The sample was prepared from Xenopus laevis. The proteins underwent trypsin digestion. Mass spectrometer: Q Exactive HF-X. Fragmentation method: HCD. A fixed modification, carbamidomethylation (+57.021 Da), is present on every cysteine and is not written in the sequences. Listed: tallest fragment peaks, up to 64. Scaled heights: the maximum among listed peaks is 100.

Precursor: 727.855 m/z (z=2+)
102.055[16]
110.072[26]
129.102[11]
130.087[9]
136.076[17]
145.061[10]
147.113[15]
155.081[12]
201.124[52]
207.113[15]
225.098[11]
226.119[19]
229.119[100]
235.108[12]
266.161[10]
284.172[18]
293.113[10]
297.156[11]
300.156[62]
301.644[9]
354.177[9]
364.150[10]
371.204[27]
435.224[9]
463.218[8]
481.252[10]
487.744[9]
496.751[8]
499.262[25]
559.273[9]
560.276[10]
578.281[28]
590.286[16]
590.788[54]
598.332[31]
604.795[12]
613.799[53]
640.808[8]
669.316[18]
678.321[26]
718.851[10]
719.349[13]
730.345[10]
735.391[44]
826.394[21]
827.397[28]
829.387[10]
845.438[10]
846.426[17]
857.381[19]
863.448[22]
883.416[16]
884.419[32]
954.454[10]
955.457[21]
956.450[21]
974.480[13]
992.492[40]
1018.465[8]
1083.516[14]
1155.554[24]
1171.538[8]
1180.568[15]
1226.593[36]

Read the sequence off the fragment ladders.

The precursor sits at m/z 727.855 with charge 2+, so the neutral mass is 1453.695 Da.

For the y series, read from the C-terminus and start from water plus a proton (19.018):
y1 147.113: +128.095 = K
y2 284.172: +137.059 = H
y3 371.204: +87.032 = S
y4 499.262: +128.058 = Q
y5 598.332: +99.070 = V
y6 735.391: +137.059 = H
y7 863.448: +128.057 = Q
y8 992.492: +129.044 = E
y9 1155.554: +163.062 = Y
y10 1226.593: +71.039 = A
Whole peptide (MH+) minus the last y ion: 228.11 = a gap that could be D + L/I, or E + V, or M + P

b series, N-terminal residue first, counted from a proton (1.007):
b2 229.119: +228.112 = a gap that could be D + L/I, or E + V, or M + P
b3 300.156: +71.037 = A
b4 463.218: +163.062 = Y
b ion 857.381: +394.163 = residues left unassigned
b ion 956.450: +99.069 = V
b ion 1171.538: +215.088 = a gap that could be N + T, or Q + S
Remaining mass between the last b ion and MH+ - H2O: 265.15 = a gap that could be H + K

These steps get as far as {228.112}AYEQHVQSHK, leaving the gaps open.

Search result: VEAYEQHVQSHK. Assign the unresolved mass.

228.112: VE, 228.111 by calculation
Total: 1453.695 Da calculated, 1453.695 Da from the precursor.

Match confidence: secure
Fragment assignments:
102.055	immonium E
110.072	immonium H
129.102	y1-H2O
130.087	y1-NH3
136.076	immonium Y
147.113	y1
201.124	a2
207.113	internal AY-CO
225.098	internal SH
229.119	b2
235.108	internal AY
266.161	y2-H2O
284.172	y2
293.113	internal YE
300.156	b3
354.177	y3-NH3
364.150	internal EAY
371.204	y3
435.224	a4
463.218	b4
481.252	y4-H2O
487.744	y8-H2O²⁺
496.751	y8²⁺
499.262	y4
578.281	y9²⁺
598.332	y5
604.795	y10-H2O²⁺
613.799	y10²⁺
669.316	y11-H2O²⁺
678.321	y11²⁺
718.851	precursor-H2O²⁺
719.349	precursor-NH3²⁺
735.391	y6
829.387	a7
845.438	y7-H2O
846.426	y7-NH3
857.381	b7
863.448	y7
956.450	b8
974.480	y8-H2O
992.492	y8
1155.554	y9
1171.538	b10
1226.593	y10